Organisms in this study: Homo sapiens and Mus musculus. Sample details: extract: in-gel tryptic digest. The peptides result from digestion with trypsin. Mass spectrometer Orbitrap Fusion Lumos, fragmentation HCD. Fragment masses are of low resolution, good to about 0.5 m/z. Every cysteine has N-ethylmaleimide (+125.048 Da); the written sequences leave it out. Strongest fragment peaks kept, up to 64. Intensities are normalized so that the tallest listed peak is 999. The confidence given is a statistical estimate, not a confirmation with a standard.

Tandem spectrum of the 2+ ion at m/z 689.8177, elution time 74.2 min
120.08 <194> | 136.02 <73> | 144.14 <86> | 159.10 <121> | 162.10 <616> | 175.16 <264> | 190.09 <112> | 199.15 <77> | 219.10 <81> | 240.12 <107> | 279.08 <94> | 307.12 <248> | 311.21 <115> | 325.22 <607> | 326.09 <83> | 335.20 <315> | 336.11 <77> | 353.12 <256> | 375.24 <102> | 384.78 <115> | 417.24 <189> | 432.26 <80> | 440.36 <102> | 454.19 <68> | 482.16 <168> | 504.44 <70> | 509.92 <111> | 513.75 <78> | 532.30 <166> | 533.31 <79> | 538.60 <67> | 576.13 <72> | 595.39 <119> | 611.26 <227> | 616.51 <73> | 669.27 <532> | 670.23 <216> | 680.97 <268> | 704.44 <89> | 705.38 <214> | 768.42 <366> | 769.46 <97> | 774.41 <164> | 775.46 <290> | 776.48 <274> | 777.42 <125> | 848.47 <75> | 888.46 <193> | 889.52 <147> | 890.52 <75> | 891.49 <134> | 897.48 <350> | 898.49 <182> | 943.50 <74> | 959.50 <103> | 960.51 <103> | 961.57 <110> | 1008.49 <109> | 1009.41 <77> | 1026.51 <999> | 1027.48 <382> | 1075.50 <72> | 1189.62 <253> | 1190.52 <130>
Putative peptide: [Acetyl]-FYEEVHDLER 75%
Precursor neutral mass: 1377.621 Da
What each peak is:
  120.08 imm. F
  136.02 imm. Y
  162.10 a1
  175.16 y1
  190.09 b1
  325.22 a2
  335.20 b2-18 or y5(2+)
  353.12 b2
  384.78 y6(2+)
  417.24 y3
  440.36 y7-18(2+)
  454.19 a3
  482.16 b3
  513.75 y8(2+)
  532.30 y4
  533.31 y4 isotope
  595.39 y9(2+)
  611.26 b4
  669.27 y5
  670.23 y5 isotope
  680.97 p-18(2+)
  768.42 y6
  769.46 y6 isotope
  897.48 y7
  898.49 y7 isotope
  1008.49 y8-18
  1026.51 y8
  1027.48 y8 isotope
  1075.50 b8
  1189.62 y9
  1190.52 y9 isotope